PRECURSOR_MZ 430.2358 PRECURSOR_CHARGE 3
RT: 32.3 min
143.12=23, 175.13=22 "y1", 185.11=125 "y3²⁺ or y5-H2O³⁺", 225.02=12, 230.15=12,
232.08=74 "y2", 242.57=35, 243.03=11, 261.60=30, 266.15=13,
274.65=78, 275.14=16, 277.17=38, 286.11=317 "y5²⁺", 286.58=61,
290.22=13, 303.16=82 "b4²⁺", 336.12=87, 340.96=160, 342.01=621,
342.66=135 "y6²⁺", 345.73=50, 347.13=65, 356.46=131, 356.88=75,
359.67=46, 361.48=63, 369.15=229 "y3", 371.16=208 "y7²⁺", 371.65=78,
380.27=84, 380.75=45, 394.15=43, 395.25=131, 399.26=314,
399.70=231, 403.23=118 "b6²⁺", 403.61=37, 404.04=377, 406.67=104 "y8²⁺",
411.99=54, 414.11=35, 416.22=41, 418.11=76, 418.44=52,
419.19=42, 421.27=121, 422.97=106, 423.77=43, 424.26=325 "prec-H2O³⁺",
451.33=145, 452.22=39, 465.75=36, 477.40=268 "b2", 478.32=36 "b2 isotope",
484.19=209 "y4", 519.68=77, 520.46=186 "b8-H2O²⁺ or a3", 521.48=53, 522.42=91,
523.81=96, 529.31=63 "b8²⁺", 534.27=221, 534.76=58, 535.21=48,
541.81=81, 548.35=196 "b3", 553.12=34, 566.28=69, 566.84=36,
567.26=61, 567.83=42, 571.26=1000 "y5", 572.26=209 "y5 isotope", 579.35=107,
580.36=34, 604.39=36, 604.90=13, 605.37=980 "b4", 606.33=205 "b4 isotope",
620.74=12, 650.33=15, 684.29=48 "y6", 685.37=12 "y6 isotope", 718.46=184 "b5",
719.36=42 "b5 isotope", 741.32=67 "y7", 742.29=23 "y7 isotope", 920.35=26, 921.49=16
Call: (tmtpro)-TAAGISDHGR (prob. 99%)
Mods: a TMTpro tag on the N-terminus
Calculated mass: 1287.6856 Da
Error: -0.0 ppm
Bond coverage: 8 of 9
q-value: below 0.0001
Protein match: Phosphodiester glycosidase domain-containing protein (KY5_0768, A0A291Q2S0)
Location: 335-344
Observed mass: 1287.686 Da
Order not shown by the fragments: T1-A2

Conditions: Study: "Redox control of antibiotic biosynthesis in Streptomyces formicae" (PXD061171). The sample derives from Streptomyces formicae. Experimental condition: material: whole-cell biomass; medium: SFM agar; time: 5 days growth. Proteins were cut into peptides with trypsin. MS2 spectra: CID, acquired on Orbitrap Eclipse. Low-resolution MS/MS; allow 0.5 m/z on fragment masses.